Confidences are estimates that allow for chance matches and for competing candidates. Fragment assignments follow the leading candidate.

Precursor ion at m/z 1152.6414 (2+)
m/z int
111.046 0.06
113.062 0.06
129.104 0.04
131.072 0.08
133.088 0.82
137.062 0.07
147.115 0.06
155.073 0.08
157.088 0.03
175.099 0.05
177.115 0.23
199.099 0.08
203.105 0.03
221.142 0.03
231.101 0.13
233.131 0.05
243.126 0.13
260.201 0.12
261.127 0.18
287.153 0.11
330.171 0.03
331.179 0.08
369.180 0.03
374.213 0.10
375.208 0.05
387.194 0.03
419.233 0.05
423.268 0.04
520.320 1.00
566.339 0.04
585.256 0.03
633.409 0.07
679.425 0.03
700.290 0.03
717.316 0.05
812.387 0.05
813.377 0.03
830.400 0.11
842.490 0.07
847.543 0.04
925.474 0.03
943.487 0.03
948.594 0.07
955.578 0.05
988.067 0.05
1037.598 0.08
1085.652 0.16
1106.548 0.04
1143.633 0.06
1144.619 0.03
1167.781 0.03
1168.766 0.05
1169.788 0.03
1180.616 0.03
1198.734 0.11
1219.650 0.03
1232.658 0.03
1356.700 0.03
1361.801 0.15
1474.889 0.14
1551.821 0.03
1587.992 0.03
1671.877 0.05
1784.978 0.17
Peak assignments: 147.12 (y1 +K), 260.20 (y2 +I), 423.27 (y3 +Y), 520.32 (y4 +P), 633.41 (y5 +I), 847.54 (y7 +TL), 948.59 (y8 +T), 1085.65 (y9 +H), 1198.73 (y10 +L), 1361.80 (y11 +Y), 1474.89 (y12 +L), 988.07 (y17++), 1037.60 (y18++ +V), 231.10 (b2 +TE), 330.17 (b3 +V), 387.19 (b4 +G), 717.32 (b7 +SEN), 830.40 (b8 +I), 943.49 (b9 +L), 1106.55 (b10 +Y), 1356.70 (b12 +LH), 1671.88 (b15 +TTL), 1784.98 (b16 +I), 129.10 (y1-H2O), 369.18 (b4-H2O), 585.26 (b6-H2O), 700.29 (b7-NH3), 812.39 (b8-H2O), 813.38 (b8-NH3), 925.47 (b9-H2O), 203.11 (a2), 1143.63 (precursor-H2O++), 233.13 (internal-PY-CO), 261.13 (internal-PY), 374.21 (internal-IPY)
Leading candidate: TEVGSENILYLHTTLIPYIK
ID confidence: 99%
Lower-ranked matches: none
Molecular formula: C107H170N24O32
Calculated mass: 2303.2413 Da
Matched intensity: 58%
Bonds covered: 15 of 19
Precursor neutral mass: 2303.268 Da

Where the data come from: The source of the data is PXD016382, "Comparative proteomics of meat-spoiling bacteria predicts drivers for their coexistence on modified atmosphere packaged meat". Recorded for this sample: material: bacterial cells; medium: meat simulation medium; time: exponential growth phase. Enzymatic digestion was performed using trypsin. Spectra were recorded on Q Exactive HF-X using HCD fragmentation.